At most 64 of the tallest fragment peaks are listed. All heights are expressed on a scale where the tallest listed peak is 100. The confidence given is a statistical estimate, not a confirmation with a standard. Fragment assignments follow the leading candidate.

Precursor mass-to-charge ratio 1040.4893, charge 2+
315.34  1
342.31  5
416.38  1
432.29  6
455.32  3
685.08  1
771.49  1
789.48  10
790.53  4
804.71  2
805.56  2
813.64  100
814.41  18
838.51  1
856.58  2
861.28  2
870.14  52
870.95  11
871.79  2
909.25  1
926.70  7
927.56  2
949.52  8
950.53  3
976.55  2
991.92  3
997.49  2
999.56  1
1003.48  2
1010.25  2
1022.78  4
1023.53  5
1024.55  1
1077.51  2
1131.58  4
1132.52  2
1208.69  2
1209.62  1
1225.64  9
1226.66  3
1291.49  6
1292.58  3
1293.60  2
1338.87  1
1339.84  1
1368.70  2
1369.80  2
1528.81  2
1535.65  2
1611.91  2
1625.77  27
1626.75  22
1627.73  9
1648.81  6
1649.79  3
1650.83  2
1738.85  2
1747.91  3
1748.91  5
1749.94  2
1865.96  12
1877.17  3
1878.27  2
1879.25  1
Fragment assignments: 432.29 (y4+) | 789.48 (y7+ +PFI) | 949.52 (y8+ +C[+57.0215]) | 1368.70 (y11+ +C[+57.0215]MQ) | 1625.77 (y13+ +PC[+57.0215]) | 813.64 (y13++) | 870.14 (y14++ +L) | 926.70 (y15++ +I) | 342.31 (b3+ +DII) | 455.32 (b4+ +L) | 1003.48 (b8+) | 1131.58 (b9+ +Q) | 1291.49 (b10+ +C[+57.0215]) | 1648.81 (b13+ +PFI) | 1747.91 (b14+ +V) | 790.53 (y7+ M+1) | 950.53 (y8+ M+1) | 1132.52 (b9+ M+1) | 1292.58 (b10+ M+1) | 1369.80 (y11+ M+1) | 1626.75 (y13+ M+1) | 1649.79 (b13+ M+1)
Plausible peptides: {"DIILPC[+57.0215]C[+57.0215]MQC[+57.0215]PFIVEGK": "secure, 99%"}
PTMs: carbamidomethylation on C6, carbamidomethylation on C7 and carbamidomethylation on C10
Elemental formula: C90H146N22O26S4
Calculated mass: 2078.9661 Da
Bond coverage: 9 of 16
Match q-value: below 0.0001
Observed mass: 2078.964 Da
Residues whose order the peaks leave open: D1-I2, P5-C6, C7-M8, P11-I13, E15-K17

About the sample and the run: Sample organism: Magallana gigas. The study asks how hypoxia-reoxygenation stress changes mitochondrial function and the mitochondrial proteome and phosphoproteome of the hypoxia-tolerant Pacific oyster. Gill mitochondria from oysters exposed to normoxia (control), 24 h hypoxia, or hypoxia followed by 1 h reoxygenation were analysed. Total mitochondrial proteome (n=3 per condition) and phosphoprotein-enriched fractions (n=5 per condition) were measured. Conditions of this sample: material: gill mitochondria; extract: phosphoprotein-enriched mitochondrial proteins. Proteolysis was carried out with trypsin. Fragment masses are of low resolution, good to about 0.5 m/z.